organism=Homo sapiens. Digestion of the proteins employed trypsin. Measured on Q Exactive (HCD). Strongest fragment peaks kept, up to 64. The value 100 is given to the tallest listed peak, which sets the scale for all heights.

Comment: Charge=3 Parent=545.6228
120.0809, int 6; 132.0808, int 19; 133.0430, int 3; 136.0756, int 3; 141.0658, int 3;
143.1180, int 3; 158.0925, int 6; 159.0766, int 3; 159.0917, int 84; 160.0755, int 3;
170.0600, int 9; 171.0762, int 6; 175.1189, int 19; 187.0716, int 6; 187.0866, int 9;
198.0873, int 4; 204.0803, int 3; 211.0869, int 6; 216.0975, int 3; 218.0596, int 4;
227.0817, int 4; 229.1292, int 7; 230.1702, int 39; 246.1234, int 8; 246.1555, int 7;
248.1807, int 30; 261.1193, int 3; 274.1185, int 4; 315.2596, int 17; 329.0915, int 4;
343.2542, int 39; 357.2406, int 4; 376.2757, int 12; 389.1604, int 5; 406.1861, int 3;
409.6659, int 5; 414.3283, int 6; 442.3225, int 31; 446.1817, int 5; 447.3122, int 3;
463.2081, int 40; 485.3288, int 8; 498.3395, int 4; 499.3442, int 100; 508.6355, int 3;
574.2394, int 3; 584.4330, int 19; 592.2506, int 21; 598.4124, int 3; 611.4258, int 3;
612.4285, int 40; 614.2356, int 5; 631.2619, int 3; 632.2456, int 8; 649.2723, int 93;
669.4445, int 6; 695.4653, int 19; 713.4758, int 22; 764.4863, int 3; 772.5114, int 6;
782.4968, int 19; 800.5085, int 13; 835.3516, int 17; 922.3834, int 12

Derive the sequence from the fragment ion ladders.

The precursor ion at m/z 545.6228 carries charge 3+, so its neutral mass is 1633.847 Da.

Take water plus a proton (19.018) as the start and read the y series from the C-terminus:
y1 175.1189: +156.1011 = R
y2 246.1555: +71.0366 = A
y3 406.1861: +160.0306 = C(+57.02)
y4 463.2081: +57.0220 = G
y5 592.2506: +129.0425 = E
y6 649.2723: +57.0217 = G
y7 835.3516: +186.0793 = W
y8 922.3834: +87.0318 = S
Step from the last y ion to MH+: 712.47 = an unassigned stretch

We read the b series from the N-terminus, starting from a proton (1.007):
b1 343.2542: +342.2469 = L/I with the terminal +229.16
b2 442.3225: +99.0683 = V
b3 499.3442: +57.0217 = G
b4 612.4285: +113.0843 = L/I
b5 713.4758: +101.0473 = T
b6 800.5085: +87.0327 = S

Spectrum assigned to [+229.1629]-LVGITSWGEGC[+57.0215]AR (calc. 1633.845 Da). Caveat: nothing in these steps tells L from I.

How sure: near certain
Fragment annotation: b3 at 499.3442, y6 at 649.2723, imm. W at 159.0917, y4 at 463.2081, b4 at 612.4285, b1 at 343.2542, cleaved tag at 230.1702, b2 at 442.3225, b5 at 713.4758, y5 at 592.2506, b6-H2O at 782.4968, b5-H2O at 695.4653, a4 at 584.4330, y1 at 175.1189, a1 at 315.2596, y7 at 835.3516, b6 at 800.5085, y8 at 922.3834, SW-CO internal at 246.1234, y6-NH3 at 632.2456, y2-NH3 at 229.1292, y2 at 246.1555, GE internal at 187.0716, a2 at 414.3283, a6 at 772.5114, y1-NH3 at 158.0925, y4-NH3 at 446.1817, y3-NH3 at 389.1604, y7-NH3^2+ at 409.6659, GC[+57.0215] internal at 218.0596, SW internal at 274.1185, GE-CO internal at 159.0766, y5-H2O at 574.2394, y6-H2O at 631.2619, y3 at 406.1861, imm. C(cam) at 133.0430